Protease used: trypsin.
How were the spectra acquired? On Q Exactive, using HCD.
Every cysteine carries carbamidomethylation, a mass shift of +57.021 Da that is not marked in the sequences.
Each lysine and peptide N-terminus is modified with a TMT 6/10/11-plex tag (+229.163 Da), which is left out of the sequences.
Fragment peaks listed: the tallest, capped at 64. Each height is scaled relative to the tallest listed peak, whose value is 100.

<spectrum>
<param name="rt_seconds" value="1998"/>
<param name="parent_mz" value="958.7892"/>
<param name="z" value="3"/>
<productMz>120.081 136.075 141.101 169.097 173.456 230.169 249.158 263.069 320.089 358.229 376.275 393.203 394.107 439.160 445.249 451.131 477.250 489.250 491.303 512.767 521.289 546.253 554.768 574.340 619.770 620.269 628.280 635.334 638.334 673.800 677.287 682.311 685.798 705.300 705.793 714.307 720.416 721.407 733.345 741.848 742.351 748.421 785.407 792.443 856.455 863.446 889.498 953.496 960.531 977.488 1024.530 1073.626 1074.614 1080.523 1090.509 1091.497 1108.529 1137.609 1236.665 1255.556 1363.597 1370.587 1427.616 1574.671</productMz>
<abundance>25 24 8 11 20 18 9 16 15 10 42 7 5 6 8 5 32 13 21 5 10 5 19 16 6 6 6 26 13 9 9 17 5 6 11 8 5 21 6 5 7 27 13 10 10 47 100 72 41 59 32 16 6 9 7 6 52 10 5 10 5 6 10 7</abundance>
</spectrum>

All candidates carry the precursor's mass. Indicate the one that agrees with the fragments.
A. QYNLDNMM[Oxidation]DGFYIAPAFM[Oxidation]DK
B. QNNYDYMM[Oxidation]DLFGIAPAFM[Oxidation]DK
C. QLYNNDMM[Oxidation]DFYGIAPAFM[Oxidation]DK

Best fit: A
Matched b and y ions: 22 for A, 12 for B and 17 for C.

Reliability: secure, 99%
Labelled peaks: imm F = 120.081 | imm Y = 136.075 | int. AP-CO = 141.101 | int. AP = 169.097 | intact tag = 230.169 | int. M[Oxidation]D = 263.069 | int. M[Oxidation]DG = 320.089 | b1 = 358.229 | y1 = 376.275 | y4²⁺ = 393.203 | int. MM[Oxidation]D = 394.107 | y6-CH4SO²⁺ = 445.249 | int. MM[Oxidation]DG = 451.131 | y6²⁺ = 477.250 | y2 = 491.303 | y7²⁺ = 512.767 | b2 = 521.289 | y3-CH4SO = 574.340 | b3 = 635.334 | y3 = 638.334 | y4-CH4SO = 721.407 | b4 = 748.421 | y4 = 785.407 | y5-CH4SO = 792.443 | y5 = 856.455 | b5 = 863.446 | y6-CH4SO = 889.498 | y6 = 953.496 | y7-CH4SO = 960.531 | b6 = 977.488 | y7 = 1024.530 | b7-H2O = 1090.509 | b7-NH3 = 1091.497 | b7 = 1108.529 | y8 = 1137.609 | b8 = 1255.556 | b9 = 1370.587 | b10 = 1427.616 | b11 = 1574.671